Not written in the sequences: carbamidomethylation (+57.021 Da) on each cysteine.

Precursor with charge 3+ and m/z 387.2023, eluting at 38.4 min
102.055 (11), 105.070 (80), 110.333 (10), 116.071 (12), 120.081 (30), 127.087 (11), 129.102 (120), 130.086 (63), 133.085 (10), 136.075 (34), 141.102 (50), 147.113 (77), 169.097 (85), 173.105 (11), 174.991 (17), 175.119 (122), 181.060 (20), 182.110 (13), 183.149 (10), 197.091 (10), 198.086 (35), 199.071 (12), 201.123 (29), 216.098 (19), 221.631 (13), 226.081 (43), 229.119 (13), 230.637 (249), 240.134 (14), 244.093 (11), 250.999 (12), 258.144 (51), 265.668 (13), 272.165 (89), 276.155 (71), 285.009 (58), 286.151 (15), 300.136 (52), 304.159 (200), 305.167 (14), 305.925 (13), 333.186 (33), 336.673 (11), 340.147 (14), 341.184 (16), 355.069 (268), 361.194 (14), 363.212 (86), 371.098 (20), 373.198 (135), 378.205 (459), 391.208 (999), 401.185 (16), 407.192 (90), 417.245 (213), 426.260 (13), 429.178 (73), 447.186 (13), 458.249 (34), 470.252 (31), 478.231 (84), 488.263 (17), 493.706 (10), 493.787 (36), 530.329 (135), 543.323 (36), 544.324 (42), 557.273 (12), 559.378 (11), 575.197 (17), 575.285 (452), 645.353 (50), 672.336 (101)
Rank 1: RFSPPPAMEK (99%)
PTMs: none
Elemental formula: C52H82N14O14S
Theoretical neutral mass: 1158.5856 Da
Cleavages seen: 7 of 9
Source protein: Pseudouridine-5'-phosphatase (PUDP, Q08623)
What each peak is: [(102.055, "Imm-E"), (120.081, "Imm-F"), (129.102, "y1-H2O"), (130.086, "y1-NH3"), (141.102, "internal PA-CO"), (147.113, "y1"), (169.097, "internal PA"), (258.144, "y2-H2O"), (276.155, "y2"), (300.136, "internal PAM"), (336.673, "y6++"), (363.212, "a3"), (373.198, "b3-H2O"), (391.208, "b3"), (407.192, "y3"), (429.178, "internal PAME"), (470.252, "b4-H2O"), (478.231, "y4"), (488.263, "b4"), (557.273, "y5-H2O"), (575.285, "y5"), (672.336, "y6")]

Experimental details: The specimen is from Homo sapiens. Protein digestion was performed with trypsin. Fragmentation used: HCD.